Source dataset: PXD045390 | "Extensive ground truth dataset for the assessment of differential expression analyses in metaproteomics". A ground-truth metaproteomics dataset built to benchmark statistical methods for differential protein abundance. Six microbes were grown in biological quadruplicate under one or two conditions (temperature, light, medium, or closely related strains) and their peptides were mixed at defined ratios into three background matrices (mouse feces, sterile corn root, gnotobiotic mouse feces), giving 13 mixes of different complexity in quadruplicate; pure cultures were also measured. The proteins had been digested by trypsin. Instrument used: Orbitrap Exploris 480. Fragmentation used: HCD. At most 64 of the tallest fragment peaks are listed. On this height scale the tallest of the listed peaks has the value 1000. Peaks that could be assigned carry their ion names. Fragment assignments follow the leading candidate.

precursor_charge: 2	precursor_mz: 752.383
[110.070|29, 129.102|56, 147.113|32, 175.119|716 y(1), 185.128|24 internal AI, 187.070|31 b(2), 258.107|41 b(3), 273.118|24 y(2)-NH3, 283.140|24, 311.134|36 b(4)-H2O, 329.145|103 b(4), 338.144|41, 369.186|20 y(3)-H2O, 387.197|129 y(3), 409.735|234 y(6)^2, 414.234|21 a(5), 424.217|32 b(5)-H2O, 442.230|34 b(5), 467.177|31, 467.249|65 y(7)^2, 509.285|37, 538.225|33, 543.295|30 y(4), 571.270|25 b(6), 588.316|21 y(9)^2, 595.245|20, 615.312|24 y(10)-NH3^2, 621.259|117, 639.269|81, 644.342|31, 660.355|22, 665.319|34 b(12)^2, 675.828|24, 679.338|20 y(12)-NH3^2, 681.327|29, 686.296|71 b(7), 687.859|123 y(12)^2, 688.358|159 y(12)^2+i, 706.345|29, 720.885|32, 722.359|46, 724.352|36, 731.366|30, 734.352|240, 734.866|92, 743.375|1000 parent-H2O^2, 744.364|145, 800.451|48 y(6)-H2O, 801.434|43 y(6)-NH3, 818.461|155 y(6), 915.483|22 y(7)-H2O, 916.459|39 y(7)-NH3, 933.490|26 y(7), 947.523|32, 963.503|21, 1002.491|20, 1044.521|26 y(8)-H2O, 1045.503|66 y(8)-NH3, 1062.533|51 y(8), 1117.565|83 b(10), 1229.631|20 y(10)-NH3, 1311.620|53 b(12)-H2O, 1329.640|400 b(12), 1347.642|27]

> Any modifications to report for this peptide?
Negative.

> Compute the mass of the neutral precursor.
M = (m/z − 1.00728) × 2 = 1502.751 Da.

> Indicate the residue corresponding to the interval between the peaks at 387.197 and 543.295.
The peaks are 156.098 apart, matching arginine (R) with residue mass 156.101.

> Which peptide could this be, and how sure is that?
#1 EGAAIEDFKRPDR	almost certain

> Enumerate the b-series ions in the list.
b2, b3, b4, b5, b6, b7, b10 and b12.